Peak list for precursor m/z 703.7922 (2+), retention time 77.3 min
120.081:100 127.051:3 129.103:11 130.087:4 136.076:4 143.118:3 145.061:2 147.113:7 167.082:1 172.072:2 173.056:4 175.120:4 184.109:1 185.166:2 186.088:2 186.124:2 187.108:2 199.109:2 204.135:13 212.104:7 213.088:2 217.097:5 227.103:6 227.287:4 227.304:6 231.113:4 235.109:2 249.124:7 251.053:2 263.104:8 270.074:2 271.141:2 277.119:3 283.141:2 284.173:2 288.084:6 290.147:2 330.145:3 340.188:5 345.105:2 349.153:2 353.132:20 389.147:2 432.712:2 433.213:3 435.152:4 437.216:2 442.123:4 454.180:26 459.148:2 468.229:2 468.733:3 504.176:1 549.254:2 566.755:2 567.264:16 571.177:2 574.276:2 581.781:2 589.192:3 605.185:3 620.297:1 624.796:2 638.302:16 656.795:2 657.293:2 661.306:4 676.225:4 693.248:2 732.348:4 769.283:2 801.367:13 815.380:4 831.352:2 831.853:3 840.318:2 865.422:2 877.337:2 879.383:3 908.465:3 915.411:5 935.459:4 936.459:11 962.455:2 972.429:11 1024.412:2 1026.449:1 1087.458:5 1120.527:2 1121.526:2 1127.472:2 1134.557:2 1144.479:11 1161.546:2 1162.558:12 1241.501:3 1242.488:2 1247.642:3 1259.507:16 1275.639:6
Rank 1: FN(deam)GDGNYALTC(mmts)GK (confident)
Modified residues: deamidation on N2 and methylthio (MMTS) blocking on C11 | Formula: C59H87N15O21S2 | Theoretical neutral mass: 1405.5642 Da | Precursor error: +4.0 ppm | Explained intensity: 63% | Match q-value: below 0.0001 | Measured neutral mass: 1405.570 Da | Order not fixed by the main ion series: none
Interpreted peaks: 120.081 immonium F, 129.103 y1-H2O, 130.087 y1-NH3, 136.076 immonium Y, 145.061 int N(deam)G-CO, 147.113 y1, 172.072 int GN, 173.056 int N(deam)G, 186.124 y2-H2O, 187.108 y2-NH3, 204.135 y2, 235.109 a2, 251.053 int TC(mmts), 263.104 b2, 288.084 int N(deam)GD, 345.105 int N(deam)GDG, 349.153 int NYA, 353.132 y3, 435.152 b4, 454.180 y4, 549.254 y5-H2O, 567.264 y5, 589.192 b6-NH3, 620.297 y6-H2O, 638.302 y6, 769.283 b7, 801.367 y7, 840.318 b8, 915.411 y8, 972.429 y9, 1087.458 y10, 1144.479 y11, 1241.501 y12-H2O, 1242.488 y12-NH3, 1259.507 y12

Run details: Taxon: Arabidopsis thaliana. Experimental condition: strain: Col-0; material: seedlings, 7-day-old; extract: streptavidin pull-down of biotinylated proteins, on-bead trypsin digest. The protease used was trypsin. MS instrument: Orbitrap Exploris 480 | fragmentation: HCD.